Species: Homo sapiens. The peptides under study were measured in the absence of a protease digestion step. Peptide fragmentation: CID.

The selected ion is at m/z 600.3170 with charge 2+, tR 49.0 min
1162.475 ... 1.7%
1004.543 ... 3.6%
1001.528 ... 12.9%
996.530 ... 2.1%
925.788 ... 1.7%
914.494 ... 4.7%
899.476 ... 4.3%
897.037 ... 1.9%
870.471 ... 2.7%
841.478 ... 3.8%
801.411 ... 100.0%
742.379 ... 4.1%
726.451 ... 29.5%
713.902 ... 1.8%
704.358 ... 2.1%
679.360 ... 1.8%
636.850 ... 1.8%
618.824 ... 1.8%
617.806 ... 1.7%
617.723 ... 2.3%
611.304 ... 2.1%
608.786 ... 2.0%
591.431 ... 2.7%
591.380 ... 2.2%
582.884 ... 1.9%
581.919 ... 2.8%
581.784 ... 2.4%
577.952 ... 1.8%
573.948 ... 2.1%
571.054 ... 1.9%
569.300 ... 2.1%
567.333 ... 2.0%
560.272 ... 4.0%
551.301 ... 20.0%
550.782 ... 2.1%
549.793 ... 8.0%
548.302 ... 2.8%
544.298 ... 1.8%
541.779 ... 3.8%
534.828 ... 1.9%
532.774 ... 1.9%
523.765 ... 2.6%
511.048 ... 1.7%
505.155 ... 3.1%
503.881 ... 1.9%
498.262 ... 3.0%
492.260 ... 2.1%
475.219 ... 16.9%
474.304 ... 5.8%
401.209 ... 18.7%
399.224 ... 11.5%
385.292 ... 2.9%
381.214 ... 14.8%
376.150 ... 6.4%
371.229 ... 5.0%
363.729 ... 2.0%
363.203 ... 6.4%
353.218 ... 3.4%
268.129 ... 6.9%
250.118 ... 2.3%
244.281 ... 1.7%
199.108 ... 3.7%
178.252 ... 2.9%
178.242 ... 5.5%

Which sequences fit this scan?
TPSLPDDRLSV (confidence 0.99)

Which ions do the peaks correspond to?
199.108: b2; 268.129: b3-18; 371.229: a4; 381.214: b4-18; 399.224: b4; 401.209: y7^2; 474.304: y4; 492.260: y9-18^2; 498.262: b9^2; 532.774: b10-18^2; 541.779: b10^2; 549.793: y10^2; 611.304: b6; 704.358: y6; 801.411: y7; 914.494: y8; 1001.528: y9
Apparently also in the isolation window: VPYDPGLKAGAL (2+), giving 475.219: b4; 726.451: y8; 742.379: b7; 841.478: y9; 870.471: b8; 1004.543: y10